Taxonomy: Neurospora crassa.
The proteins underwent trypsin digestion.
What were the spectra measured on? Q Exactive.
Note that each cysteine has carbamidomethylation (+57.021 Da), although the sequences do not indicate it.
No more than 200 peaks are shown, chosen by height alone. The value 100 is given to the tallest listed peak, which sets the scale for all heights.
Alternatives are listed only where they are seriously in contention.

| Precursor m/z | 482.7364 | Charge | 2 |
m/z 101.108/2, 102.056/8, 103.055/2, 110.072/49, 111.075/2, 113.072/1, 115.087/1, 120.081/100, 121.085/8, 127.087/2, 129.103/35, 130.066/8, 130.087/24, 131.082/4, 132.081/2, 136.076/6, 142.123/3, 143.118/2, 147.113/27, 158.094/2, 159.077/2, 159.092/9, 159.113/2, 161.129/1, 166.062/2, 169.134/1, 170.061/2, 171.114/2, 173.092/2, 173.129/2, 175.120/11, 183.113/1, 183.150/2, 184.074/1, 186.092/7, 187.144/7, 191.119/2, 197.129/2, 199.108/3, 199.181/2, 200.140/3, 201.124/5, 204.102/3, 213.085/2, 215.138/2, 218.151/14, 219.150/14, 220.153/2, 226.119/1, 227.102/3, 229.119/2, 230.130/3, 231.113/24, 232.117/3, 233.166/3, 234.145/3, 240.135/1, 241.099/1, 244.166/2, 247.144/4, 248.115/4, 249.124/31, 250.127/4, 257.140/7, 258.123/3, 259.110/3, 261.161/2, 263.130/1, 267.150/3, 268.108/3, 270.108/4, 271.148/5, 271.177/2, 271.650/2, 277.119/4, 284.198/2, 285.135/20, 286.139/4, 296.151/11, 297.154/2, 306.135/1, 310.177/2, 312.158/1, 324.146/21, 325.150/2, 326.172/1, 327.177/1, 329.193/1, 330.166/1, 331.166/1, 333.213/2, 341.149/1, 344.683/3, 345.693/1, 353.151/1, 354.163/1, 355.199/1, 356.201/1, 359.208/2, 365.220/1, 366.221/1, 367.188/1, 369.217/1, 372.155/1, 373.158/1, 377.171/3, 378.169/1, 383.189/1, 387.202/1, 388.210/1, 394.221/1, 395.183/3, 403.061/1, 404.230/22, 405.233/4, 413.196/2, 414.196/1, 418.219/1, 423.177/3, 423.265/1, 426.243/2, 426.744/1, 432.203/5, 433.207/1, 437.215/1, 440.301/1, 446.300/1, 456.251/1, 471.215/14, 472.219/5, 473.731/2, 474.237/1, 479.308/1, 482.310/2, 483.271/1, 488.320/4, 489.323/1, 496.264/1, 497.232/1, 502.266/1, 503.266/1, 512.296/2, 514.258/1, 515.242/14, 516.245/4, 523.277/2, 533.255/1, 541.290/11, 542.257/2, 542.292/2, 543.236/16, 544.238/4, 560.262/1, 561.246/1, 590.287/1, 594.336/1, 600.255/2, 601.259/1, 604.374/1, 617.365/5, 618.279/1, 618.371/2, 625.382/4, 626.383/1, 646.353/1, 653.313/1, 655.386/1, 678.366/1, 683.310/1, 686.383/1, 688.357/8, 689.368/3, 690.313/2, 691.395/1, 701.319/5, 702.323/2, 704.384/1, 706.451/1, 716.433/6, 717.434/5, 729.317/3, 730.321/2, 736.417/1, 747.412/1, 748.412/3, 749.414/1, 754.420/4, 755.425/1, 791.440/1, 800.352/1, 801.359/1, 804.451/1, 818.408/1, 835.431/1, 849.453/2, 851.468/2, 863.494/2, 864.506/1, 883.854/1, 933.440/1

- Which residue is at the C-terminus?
  Lysine (K).

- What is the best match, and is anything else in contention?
  EFFHWAK (confidence 99%)

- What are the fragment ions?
  101.108: K immonium; 102.056: a1; 110.072: H immonium; 111.075: H immonium isotope; 120.081: F immonium; 121.085: F immonium isotope; 129.103: y1-H2O; 130.087: y1-NH3; 147.113: y1; 159.092: W immonium; 200.140: y2-H2O; 201.124: y2-NH3; 218.151: y2; 230.130: int WA-CO; 249.124: a2; 250.127: a2 isotope; 257.140: int FH-CO; 258.123: int WA; 259.110: b2-H2O; 271.148: y4++; 271.650: y4++ isotope; 277.119: b2; 285.135: int FH; 286.139: int FH isotope; 296.151: int HW-CO; 297.154: int HW-CO isotope; 324.146: int HW; 325.150: int HW isotope; 344.683: y5++; 387.202: y3-NH3; 395.183: int HWA; 404.230: y3; 405.233: y3 isotope; 418.219: y6++; 432.203: int FFH; 433.207: int FFH isotope; 471.215: int FHW; 472.219: int FHW isotope; 473.731: prec-H2O++; 474.237: prec-H2O++ isotope; 523.277: y4-H2O; 533.255: a4; 541.290: y4; 542.292: y4 isotope; 543.236: b4-H2O; 544.238: b4-H2O isotope; 561.246: b4; 688.357: y5; 729.317: b5-H2O; 730.321: b5-H2O isotope; 800.352: b6-H2O; 801.359: b6-H2O isotope; 818.408: y6-NH3; 835.431: y6

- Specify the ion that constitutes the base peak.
  mz=120.081; ion=F immonium; description=the immonium ion of phenylalanine

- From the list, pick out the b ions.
  b2 and b4.

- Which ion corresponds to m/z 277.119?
  What appears at m/z 277.119 is b2, namely the first 2 residues (EF), charge 1+.